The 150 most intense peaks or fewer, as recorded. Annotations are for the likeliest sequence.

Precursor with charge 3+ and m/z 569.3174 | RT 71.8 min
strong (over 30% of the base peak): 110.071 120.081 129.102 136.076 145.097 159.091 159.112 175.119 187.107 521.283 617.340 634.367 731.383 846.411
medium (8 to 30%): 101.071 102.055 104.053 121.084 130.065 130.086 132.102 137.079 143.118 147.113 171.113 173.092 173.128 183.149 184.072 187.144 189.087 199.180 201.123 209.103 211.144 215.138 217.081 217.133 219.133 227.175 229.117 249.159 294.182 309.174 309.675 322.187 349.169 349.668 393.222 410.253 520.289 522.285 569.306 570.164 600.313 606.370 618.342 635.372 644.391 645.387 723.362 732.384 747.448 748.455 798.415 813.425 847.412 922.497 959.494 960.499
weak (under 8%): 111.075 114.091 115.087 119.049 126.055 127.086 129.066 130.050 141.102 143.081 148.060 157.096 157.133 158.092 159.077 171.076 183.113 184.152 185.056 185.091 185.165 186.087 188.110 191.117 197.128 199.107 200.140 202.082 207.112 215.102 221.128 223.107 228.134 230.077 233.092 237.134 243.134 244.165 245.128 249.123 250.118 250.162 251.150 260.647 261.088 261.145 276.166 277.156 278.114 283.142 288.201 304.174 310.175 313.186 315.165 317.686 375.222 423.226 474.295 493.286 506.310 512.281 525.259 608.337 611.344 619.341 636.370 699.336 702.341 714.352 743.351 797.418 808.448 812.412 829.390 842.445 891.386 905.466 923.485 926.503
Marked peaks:
175.119 → y1 +R
276.166 → y2 +T
520.289 → y4 +PF
260.647 → y4(2+)
617.340 → y5 +P
309.174 → y5(2+)
731.383 → y6 +N
846.411 → y7 +D
959.494 → y8 +I
209.103 → b2 +HA
322.187 → b3 +L
393.222 → b4 +A
521.283 → b5 +Q
261.145 → b5(2+)
634.367 → b6 +L
317.686 → b6(2+)
747.448 → b7 +L
158.092 → y1-17
600.313 → y5-17
714.352 → y6-17
829.390 → y7-17
304.174 → b3-18
493.286 → a5
606.370 → a6
313.186 → internal LAQ
101.071 → immonium Q
110.071 → immonium H
120.081 → immonium F
111.075 → immonium H M+1
121.084 → immonium F M+1
309.675 → y5(2+) M+1
310.175 → y5(2+) M+2
522.285 → b5 M+1
618.342 → y5 M+1
619.341 → y5 M+2
635.372 → b6 M+1
732.384 → y6 M+1
748.455 → b7 M+1
847.412 → y7 M+1
960.499 → y8 M+1
Call: HALAQLLIDNPPFTR
Confidence in the match: 0.99
Competing matches: nothing close
Molecular formula: C78H124N22O21
Calculated mass: 1704.9311 Da
Precursor error: -0.4 ppm
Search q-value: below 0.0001
Organism: Drosophila melanogaster
Neutral mass: 1704.930 Da
Residues whose order the peaks leave open: H1-A2, P12-F13

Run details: The origin of the sample is Drosophila melanogaster. The proteins were cleaved with trypsin. Instrument: Q Exactive; fragmentation: HCD.